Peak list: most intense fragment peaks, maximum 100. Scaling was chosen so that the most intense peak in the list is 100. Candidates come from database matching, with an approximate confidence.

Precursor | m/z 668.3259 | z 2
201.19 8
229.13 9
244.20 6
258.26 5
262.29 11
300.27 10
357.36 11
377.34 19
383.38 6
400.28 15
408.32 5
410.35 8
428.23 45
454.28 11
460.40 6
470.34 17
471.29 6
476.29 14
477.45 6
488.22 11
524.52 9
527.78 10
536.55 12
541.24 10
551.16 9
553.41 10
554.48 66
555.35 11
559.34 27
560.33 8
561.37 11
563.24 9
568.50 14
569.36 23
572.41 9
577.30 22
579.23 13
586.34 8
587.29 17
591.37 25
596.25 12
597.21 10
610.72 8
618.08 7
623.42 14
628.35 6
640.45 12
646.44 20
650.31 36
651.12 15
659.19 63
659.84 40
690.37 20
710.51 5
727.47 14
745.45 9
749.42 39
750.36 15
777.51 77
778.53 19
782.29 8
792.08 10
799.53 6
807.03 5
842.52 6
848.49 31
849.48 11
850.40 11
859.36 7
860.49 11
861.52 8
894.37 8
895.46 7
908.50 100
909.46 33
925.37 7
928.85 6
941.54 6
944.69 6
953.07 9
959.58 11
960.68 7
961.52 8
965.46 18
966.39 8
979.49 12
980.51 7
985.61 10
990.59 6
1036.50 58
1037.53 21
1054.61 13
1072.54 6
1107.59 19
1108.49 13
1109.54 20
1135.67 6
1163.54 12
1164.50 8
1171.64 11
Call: DLAGAMSVDDTLK
ID confidence: high, 99%
PTMs: none
Formula: C55H94N14O22S
Calculated mass: 1334.6388 Da
Precursor mass error: -1.1 ppm
Cleavages seen: 8 of 12
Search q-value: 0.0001
Residues whose order the peaks leave open: D1-L2, D10-K13
Fragment matches: y8+ (908.50), y7+ (777.51), y11++ (554.48), precursor-H2O++ (659.19), y10+ (1036.50), b5+ (428.23), y8+ iso1 (909.46), b6+ (559.34), y5+ (591.37), y10+ iso1 (1037.53), b7+ (646.44), y6+ (690.37), y7+ iso1 (778.53), y11+ (1107.59), a5+ (400.28), y4+ (476.29), b8-H2O+ (727.47), y11+ iso1 (1108.49), y9+ (979.49), b4+ (357.36), b9+ (860.49), b12-H2O+ (1171.64), b3+ (300.27), b6-H2O+ (541.24), b8+ (745.45), b2+ (229.13), b6+ iso1 (560.33), a2+ (201.19), b5-H2O+ (410.35), y9-H2O+ (961.52), y9+ iso1 (980.51), b7-H2O+ (628.35), b9-H2O+ (842.52)

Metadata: The study covers Bathymodiolus thermophilus and Bathymodiolus azoricus. The sample: material: gill tissue. The protease used was trypsin. MS2 resolution: low (0.5 m/z tolerance).